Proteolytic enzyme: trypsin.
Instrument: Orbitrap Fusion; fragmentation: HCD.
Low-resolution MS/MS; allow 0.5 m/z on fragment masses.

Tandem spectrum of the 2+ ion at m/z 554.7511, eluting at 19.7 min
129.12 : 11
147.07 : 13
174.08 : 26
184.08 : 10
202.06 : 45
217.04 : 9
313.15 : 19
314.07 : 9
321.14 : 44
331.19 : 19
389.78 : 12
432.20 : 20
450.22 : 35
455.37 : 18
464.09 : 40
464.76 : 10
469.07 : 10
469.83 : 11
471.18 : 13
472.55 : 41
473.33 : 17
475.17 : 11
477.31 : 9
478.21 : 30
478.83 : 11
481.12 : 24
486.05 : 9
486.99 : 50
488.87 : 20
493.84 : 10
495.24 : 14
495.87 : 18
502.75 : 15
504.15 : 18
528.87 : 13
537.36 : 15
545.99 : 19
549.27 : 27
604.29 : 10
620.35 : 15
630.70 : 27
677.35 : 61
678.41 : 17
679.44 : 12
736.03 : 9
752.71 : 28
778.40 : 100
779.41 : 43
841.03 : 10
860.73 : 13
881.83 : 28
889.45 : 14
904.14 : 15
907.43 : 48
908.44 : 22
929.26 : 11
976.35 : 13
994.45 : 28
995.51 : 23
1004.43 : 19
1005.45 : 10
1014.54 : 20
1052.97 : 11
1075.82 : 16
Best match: NSETGAVEC[Propionamide]K
Estimated confidence: high, 90%
Not ruled out: none
Molecular formula: C43H73N13O19S | Precursor error: +0.9 ppm | Bond coverage: 9 of 9 | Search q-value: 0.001
Identified fragments: y(1) = 147.07; y(2) = 321.14; y(3) = 450.22; y(4) = 549.27; y(5) = 620.35; y(6) = 677.35; y(7) = 778.40; y(7)^2 = 389.78; y(8) = 907.43; y(9) = 994.45; b(2) = 202.06; b(3) = 331.19; b(4) = 432.20; y(1)-18 = 129.12; y(8)-18 = 889.45; b(2)-18 = 184.08; b(3)-18 = 313.15; b(5)-18 = 471.18; a(2) = 174.08; precursor-18^2 = 545.99; y(6) isotope = 678.41; y(7) isotope = 779.41; y(8) isotope = 908.44; y(9) isotope = 995.51